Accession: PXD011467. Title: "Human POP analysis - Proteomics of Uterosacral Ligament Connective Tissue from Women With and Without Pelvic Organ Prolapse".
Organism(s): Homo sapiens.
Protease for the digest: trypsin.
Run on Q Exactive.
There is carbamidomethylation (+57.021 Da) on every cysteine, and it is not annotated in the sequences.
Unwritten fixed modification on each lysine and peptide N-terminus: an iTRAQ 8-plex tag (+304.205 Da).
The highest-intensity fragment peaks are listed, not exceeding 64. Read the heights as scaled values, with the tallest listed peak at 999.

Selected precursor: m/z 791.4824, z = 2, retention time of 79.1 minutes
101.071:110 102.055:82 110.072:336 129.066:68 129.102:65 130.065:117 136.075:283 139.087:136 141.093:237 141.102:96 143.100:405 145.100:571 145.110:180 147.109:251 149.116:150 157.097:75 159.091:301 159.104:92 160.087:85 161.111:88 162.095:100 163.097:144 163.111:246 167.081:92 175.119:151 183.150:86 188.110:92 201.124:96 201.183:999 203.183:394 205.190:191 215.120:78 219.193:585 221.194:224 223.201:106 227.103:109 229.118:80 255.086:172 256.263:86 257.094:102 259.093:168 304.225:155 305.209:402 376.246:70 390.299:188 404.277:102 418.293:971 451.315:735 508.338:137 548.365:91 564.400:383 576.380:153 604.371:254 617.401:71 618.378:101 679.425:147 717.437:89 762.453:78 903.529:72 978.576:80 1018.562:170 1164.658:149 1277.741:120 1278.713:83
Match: LWWLDLK
Match probability: 90%
Could also be: n/a
Chemical formula: C64[13C]14H120N16[15N]2O16; Precursor error: -2.4 ppm; Cleavages seen: 5 of 6; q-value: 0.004; Precursor neutral mass: 1580.950 Da
Peak assignments: 159.091 is immonium W, 305.209 is cleaved tag, 390.299 is a1, 418.293 is b1, 451.315 is y1, 564.400 is y2, 576.380 is a2, 604.371 is b2, 679.425 is y3, 762.453 is a3, 903.529 is b4, 978.576 is y5, 1018.562 is b5, 1164.658 is y6